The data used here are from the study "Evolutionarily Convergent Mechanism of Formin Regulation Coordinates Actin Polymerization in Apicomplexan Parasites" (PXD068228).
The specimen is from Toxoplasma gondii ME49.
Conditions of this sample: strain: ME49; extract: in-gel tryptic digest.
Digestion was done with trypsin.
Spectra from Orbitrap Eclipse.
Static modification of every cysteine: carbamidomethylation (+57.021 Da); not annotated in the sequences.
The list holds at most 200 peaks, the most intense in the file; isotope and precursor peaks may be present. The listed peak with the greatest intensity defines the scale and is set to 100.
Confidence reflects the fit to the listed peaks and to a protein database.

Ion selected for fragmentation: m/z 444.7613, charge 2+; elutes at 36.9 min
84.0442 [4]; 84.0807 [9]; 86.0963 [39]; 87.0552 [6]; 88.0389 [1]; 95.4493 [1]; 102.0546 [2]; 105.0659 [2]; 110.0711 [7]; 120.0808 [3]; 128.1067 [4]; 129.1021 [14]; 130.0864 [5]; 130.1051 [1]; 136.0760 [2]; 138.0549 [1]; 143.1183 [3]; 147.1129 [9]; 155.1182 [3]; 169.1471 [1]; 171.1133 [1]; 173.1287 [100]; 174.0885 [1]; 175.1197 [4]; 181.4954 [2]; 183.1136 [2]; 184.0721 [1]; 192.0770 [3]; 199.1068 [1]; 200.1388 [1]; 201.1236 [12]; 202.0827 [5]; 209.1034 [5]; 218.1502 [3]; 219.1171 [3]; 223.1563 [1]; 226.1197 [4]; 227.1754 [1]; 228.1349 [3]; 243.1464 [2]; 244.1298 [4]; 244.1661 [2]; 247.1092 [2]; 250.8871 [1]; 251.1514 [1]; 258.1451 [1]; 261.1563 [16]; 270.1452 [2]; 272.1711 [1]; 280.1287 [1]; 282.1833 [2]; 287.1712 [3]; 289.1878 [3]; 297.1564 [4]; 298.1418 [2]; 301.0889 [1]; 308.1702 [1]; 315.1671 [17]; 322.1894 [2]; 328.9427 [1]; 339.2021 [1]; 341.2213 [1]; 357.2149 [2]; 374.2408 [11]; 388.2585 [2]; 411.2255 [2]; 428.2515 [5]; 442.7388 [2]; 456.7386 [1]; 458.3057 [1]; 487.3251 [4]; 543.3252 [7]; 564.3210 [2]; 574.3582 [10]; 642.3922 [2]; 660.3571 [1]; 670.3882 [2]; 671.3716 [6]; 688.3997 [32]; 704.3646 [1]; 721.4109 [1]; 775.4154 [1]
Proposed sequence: SINSLLNK
P(correct): 0.99
Modified residues: none | Molecular formula: C38H69N11O13 | Calculated monoisotopic mass: 887.5076 Da | Precursor mass error: +0.5 ppm | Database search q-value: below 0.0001 | Neutral mass: 887.508 Da
Ion assignments:
Imm-K-NH3: 84.08
Imm-L/I: 86.10
Imm-N: 87.06
y(1)-H2O+: 129.10
y(1)-NH3+: 130.09
y(1)-H2O+ isotope: 130.11
y(1)+: 147.11
a(2)+: 173.13
int. NS-CO: 174.09
b(2)-H2O+: 183.11
int. NS-H2O: 184.07
int. IN-CO: 200.14
b(2)+: 201.12
int. NS: 202.08
int. LL: 227.18
int. IN: 228.13
y(2)-H2O+: 243.15
y(2)-NH3+: 244.13
y(4)++: 244.17
y(2)+: 261.16
a(3)+: 287.17
b(3)-H2O+: 297.16
b(3)-NH3+: 298.14
b(3)+: 315.17
int. LLN: 341.22
y(3)-NH3+: 357.21
y(3)+: 374.24
int. INSL: 428.25
y(4)+: 487.33
y(5)+: 574.36
y(6)-H2O+: 670.39
y(6)-NH3+: 671.37
y(6)+: 688.40